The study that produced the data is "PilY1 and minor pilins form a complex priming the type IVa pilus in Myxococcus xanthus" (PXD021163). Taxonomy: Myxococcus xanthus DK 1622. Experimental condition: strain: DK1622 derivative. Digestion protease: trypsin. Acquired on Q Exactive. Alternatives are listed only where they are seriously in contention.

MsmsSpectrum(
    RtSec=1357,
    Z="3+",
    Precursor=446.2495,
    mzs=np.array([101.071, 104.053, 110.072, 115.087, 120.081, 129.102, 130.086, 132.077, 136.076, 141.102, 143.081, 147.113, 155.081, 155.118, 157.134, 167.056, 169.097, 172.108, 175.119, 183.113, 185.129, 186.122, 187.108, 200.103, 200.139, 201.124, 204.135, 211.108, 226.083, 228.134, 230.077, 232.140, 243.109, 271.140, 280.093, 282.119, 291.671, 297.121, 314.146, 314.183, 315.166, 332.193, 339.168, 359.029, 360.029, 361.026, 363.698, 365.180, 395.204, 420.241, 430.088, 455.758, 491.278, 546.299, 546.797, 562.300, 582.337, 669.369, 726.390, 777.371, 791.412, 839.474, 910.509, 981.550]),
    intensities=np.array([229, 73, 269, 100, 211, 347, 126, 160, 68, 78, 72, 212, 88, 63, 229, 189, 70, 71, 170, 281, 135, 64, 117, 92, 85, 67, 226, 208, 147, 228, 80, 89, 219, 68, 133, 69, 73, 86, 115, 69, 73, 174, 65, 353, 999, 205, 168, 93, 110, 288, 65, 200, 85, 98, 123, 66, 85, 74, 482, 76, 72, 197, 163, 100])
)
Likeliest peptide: LNQAALGSHIQGK
Posterior probability: 99%
Modifications: none; Elemental formula: C57H97N19O18; Calculated mass: 1335.7259 Da; Precursor error: +0.6 ppm; Cleavages seen: 10 of 12; Observed mass: 1335.727 Da; Order not fixed by the main ion series: L1-N2, H9-I10
Annotation: y1 147.113; y2 204.135; y3 332.193; y5 582.337; y5++ 291.671; y6 669.369; y7 726.390; y7++ 363.698; y8 839.474; y8++ 420.241; y9 910.509; y9++ 455.758; y10 981.550; y10++ 491.278; b2 228.134; y1-H2O 129.102; y1-NH3 130.086; y2-H2O 186.122; y2-NH3 187.108; y3-H2O 314.183; y3-NH3 315.166; y11-H2O++ 546.299; y11-NH3++ 546.797; b2-NH3 211.108; b3-NH3 339.168; a2 200.139; int. QAA 271.140; int. GSH 282.119; int. NQA 314.146; int. LGSH 395.204; imm(Q) 101.071; imm(H) 110.072